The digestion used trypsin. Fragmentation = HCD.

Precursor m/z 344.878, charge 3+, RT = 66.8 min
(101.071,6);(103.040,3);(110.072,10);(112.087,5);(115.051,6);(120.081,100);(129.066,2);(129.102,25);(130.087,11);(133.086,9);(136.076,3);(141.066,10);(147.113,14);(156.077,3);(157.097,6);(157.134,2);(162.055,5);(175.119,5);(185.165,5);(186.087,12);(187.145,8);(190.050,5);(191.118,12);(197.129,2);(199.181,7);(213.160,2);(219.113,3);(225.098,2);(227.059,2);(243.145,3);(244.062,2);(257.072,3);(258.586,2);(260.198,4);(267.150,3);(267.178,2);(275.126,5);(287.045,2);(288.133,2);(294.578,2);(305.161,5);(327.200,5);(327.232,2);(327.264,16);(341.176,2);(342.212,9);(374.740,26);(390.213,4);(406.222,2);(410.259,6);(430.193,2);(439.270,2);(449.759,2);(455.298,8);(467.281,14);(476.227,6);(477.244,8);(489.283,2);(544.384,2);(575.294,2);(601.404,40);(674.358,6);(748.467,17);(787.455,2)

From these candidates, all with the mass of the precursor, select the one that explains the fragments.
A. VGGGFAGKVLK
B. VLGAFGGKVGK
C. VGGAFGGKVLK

The answer is C. b and y ions matched to peaks: 7 for A, 3 for B and 10 for C.

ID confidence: 99%
Fragment annotation:
- y1 +K, 147.113
- y2 +L, 260.198
- y5 +GKV, 544.384
- y6 +G, 601.404
- y7 +F, 748.467
- y7^2, 374.740
- y8^2 +A, 410.259
- y10^2 +GG, 467.281
- b2 +VG, 157.097
- b8, 674.358
- y1-NH3, 130.087
- a2, 129.102
- internal-GA-CO, 101.071
- internal-GG, 115.051
- internal-GA, 129.066
- internal-VL-CO, 185.165
- internal-GGA, 186.087
- internal-AF-CO, 191.118
- internal-VL, 213.160
- internal-AF, 219.113
- internal-GGK, 243.145
- internal-GGKV, 342.212
- internal-FGGK, 390.213
- imm F, 120.081